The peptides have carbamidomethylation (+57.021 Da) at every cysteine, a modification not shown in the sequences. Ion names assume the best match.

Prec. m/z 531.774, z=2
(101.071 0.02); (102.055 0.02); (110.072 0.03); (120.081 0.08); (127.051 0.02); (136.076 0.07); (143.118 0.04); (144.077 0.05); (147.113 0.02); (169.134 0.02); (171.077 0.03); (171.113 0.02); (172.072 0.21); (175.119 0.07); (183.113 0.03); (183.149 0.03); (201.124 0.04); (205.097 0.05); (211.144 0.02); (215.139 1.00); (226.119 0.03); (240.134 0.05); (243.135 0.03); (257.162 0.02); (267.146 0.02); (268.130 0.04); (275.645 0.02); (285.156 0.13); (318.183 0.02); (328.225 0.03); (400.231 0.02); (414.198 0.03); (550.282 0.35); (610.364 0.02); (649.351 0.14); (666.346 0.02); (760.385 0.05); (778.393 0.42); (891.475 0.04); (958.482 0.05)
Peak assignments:
imm. E	102.06
imm. F	120.08
int. GI-CO	143.12
a2	144.08
int. GI	171.11
b2	172.07
y1	175.12
int. IE-CO	215.14
int. IE	243.14
a3	257.16
b3-H2O	267.15
b3-NH3	268.13
y4²⁺	275.65
b3	285.16
b4	414.20
y4	550.28
y5	649.35
y6-H2O	760.39
y6	778.39
y7	891.48
Peptide matches:
#1 NGIEVPFMR 0.99
Chemical formula: C47H75N13O13S
Calculated monoisotopic mass: 1061.5328 Da
Matched intensity: 82%
Bond coverage: 5 of 8
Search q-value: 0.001
Protein: Phosphatidylinositol 4-kinase alpha (PI4KA, A0A8V0ZYM1)
Location: 1263-1271
Order not shown by the fragments: N1-G2, P6-M8

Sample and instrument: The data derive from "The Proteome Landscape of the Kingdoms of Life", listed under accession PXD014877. Recorded for this sample: organism: Gallus gallus; fraction: high-pH fraction 7. Enzymatic digestion was performed using trypsin. Recorded with HCD fragmentation (instrument: Q Exactive).